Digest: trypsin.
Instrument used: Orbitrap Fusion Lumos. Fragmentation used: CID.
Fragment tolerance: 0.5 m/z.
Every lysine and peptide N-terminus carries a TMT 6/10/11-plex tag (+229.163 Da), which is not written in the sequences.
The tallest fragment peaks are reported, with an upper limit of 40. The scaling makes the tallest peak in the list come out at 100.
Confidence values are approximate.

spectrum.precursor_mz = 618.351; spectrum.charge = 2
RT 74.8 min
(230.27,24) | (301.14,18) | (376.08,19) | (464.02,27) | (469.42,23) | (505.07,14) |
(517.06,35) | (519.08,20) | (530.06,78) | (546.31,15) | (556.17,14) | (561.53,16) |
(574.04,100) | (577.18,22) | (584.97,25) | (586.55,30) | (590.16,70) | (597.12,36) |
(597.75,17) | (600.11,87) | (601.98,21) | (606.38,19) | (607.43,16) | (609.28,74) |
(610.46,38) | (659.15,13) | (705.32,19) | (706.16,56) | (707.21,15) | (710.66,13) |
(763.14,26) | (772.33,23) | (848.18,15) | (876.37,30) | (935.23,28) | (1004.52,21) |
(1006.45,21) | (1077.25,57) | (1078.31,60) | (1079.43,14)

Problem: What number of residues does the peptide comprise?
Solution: It contains 9 residues.

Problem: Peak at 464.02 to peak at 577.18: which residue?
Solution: Gap of 113.16 observed, consistent with residue mass 113.08 for leucine or isoleucine (L/I).

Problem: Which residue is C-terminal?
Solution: R, arginine.

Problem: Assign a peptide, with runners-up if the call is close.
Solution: AYLEGLQGR, very strong

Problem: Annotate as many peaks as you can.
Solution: 301.14: b1, 464.02: b2, 530.06: y5, 577.18: b3, 609.28: prec-H2O++, 659.15: y6, 706.16: b4, 707.21: b4 M+1, 763.14: b5, 772.33: y7, 876.37: b6, 935.23: y8

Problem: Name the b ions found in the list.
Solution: b1, b2, b3, b4, b5 and b6.

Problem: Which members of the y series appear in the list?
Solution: y5, y6, y7 and y8.

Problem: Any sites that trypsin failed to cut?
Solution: Zero missed sites.

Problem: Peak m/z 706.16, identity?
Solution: Identity of m/z 706.16: b4 - the first 4 residues (AYLE), charge 1+.